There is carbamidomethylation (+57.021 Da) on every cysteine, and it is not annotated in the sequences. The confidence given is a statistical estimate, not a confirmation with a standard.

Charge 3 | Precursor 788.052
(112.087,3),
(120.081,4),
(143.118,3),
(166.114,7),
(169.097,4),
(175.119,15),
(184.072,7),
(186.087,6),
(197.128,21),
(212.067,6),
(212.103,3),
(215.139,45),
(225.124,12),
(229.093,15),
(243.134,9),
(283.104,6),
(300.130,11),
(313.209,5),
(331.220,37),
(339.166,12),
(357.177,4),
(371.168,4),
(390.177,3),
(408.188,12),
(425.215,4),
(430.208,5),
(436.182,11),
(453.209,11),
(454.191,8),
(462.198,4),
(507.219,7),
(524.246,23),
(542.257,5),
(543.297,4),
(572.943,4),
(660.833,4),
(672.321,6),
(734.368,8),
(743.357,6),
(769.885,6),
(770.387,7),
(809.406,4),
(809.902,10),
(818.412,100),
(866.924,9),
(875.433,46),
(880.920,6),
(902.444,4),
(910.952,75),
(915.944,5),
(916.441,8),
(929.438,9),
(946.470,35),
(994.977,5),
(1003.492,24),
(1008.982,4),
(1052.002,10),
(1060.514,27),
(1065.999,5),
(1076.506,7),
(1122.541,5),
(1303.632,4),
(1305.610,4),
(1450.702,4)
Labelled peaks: 175.119: y(1) +R, 331.220: y(2) +R, 166.114: y(2)²⁺, 946.470: y(7), 660.833: y(10)²⁺ +NLF, 734.368: y(11)²⁺ +F, 769.885: y(12)²⁺ +A, 818.412: y(13)²⁺ +P, 875.433: y(14)²⁺ +N, 910.952: y(15)²⁺ +A, 1003.492: y(17)²⁺ +NA, 1060.514: y(18)²⁺ +N, 243.134: b(2) +EL, 357.177: b(3) +N, 542.257: b(5) +NA, 313.209: y(2)-H2O, 672.321: y(5)-NH3, 743.357: y(6)-NH3, 929.438: y(7)-NH3, 1076.506: y(8)-NH3, 1303.632: y(10)-NH3, 1450.702: y(11)-NH3, 809.406: y(13)-H2O²⁺, 809.902: y(13)-NH3²⁺, 866.924: y(14)-NH3²⁺, 902.444: y(15)-NH3²⁺, 994.977: y(17)-NH3²⁺, 1052.002: y(18)-NH3²⁺, 225.124: b(2)-H2O, 339.166: b(3)-H2O, 453.209: b(4)-H2O, 454.191: b(4)-NH3, 524.246: b(5)-H2O, 215.139: a(2), 169.097: internal-PA, 186.087: internal-NA, 212.103: internal-NP, 229.093: internal-NN, 300.130: internal-NNA, 371.168: internal-NNAA, 430.208: internal-NPAF, 112.087: imm. R-NH3, 120.081: imm. F, 770.387: y(12)²⁺ iso1
First choice: ELNNAANPAFNLFWAGWDRR (confidence 99%)
Modified residues: none
Chemical formula: C108H152N32O29
Calculated monoisotopic mass: 2361.1403 Da
Explained intensity: 84%
Bond coverage: 11 of 19
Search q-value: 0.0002
From protein: Protease 1 (P15636)
Neutral mass: 2361.134 Da
Termini: one end was not made by the enzyme
Residues the ladder does not order: E1-L2, N4-A5, N11-F13, W14-D18

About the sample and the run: Cleavage enzyme: trypsin. Instrument: Orbitrap Exploris 480 (fragmentation by HCD).